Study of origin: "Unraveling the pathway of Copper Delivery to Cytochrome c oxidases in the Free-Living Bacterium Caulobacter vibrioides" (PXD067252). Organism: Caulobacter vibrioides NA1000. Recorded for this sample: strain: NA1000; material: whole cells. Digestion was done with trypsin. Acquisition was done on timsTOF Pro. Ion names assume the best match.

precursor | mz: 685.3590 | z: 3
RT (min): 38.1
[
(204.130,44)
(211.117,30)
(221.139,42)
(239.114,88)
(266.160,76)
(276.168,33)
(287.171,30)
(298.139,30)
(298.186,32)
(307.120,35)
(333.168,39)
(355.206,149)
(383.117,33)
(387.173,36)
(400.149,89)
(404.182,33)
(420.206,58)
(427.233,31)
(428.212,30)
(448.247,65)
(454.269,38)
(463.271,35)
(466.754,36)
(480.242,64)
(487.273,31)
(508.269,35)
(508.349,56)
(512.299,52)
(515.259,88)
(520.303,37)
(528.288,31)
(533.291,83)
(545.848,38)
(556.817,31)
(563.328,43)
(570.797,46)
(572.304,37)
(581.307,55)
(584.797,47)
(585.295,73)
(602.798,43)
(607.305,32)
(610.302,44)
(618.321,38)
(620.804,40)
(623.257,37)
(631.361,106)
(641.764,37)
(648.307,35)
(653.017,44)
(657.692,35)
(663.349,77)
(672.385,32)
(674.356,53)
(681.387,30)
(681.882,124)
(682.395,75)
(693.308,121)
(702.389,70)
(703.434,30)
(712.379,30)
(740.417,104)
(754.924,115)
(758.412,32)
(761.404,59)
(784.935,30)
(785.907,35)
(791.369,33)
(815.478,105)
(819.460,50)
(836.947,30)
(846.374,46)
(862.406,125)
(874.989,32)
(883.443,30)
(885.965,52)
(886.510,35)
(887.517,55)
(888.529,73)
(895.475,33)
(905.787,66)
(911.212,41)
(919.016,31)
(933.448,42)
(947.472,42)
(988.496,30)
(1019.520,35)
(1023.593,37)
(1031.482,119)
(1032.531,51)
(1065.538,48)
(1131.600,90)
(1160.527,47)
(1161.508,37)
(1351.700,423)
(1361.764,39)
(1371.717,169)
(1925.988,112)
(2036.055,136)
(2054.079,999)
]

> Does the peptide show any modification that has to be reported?
No, there is none to report.

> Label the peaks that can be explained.
  355.206 y3
  631.361 y5
  702.389 y6
  815.478 y7
  886.510 y8
  1023.593 y9
  512.299 y9++
  1361.764 y13
  681.387 y13++
  754.924 y14++
  693.308 b6
  584.797 b11++
  712.379 b14++
  885.965 b17++
  266.160 y2-H2O
  400.149 b4-H2O
  387.173 b7-NH3++
  2054.079 parent

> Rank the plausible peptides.
SDSQKFPVAAHALAYLAHK (90%)
Probably mixed in: HTLAWLDLDTGK [z=2] - b2 239.114, y4 420.206, y5 533.291, y7 761.404, b9 1065.538, y10 1131.600